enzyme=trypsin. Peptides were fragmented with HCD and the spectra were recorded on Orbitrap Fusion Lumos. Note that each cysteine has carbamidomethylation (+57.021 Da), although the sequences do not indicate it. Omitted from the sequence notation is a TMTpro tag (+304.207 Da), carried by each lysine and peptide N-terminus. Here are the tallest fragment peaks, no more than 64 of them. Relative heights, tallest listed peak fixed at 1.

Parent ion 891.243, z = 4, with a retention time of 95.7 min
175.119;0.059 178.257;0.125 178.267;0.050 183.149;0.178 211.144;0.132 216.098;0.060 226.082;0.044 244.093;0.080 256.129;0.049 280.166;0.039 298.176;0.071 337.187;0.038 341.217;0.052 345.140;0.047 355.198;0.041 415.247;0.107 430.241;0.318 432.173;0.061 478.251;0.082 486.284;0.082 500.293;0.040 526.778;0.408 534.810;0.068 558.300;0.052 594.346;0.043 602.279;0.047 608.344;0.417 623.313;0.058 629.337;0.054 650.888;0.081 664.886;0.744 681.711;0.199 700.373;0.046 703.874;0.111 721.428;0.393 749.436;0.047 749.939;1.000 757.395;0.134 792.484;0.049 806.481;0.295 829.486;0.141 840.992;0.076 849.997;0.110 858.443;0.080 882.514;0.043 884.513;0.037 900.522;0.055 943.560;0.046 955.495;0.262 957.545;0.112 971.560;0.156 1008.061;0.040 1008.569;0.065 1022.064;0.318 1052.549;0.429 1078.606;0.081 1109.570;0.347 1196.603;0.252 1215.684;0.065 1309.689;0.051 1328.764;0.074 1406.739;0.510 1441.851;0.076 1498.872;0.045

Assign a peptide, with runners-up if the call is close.
VRGPDAAPFLLGLSTNELPLSGPPTGAAQPSAR (confidence 0.99)

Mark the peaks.
175.119 is y1; 430.241 is y4; 558.300 is y5; 629.337 is y6; 700.373 is y7; 757.395 is y8; 858.443 is y9; 955.495 is y10; 478.251 is y10 2+; 1052.549 is y11; 526.778 is y11 2+; 1109.570 is y12; 1196.603 is y13; 1309.689 is y14; 1406.739 is y15; 703.874 is y15 2+; 829.486 is b5; 415.247 is b5 2+; 900.522 is b6; 971.560 is b7; 486.284 is b7 2+; 534.810 is b8 2+; 1215.684 is b9; 608.344 is b9 2+; 1328.764 is b10; 664.886 is b10 2+; 1441.851 is b11; 721.428 is b11 2+; 1498.872 is b12; 749.939 is b12 2+; 806.481 is b13 2+; 849.997 is b14 2+; 957.545 is b16 2+; 1022.064 is b17 2+; 1078.606 is b18 2+; 882.514 is b6-H2O; 840.992 is b14-H2O 2+; 943.560 is a7; 183.149 is int. LP-CO; 211.144 is int. LP; 216.098 is int. TN; 226.082 is int. NE-H2O; 244.093 is int. NE; 256.129 is int. PTG; 280.166 is int. PLS-H2O; 298.176 is int. PLS; 345.140 is int. TNE; 355.198 is int. PLSG; 432.173 is int. STNE

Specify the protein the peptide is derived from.
Iron-sulfur cluster assembly factor IBA57, mitochondrial (Iba57, Q8CAK1), residues 61 to 93.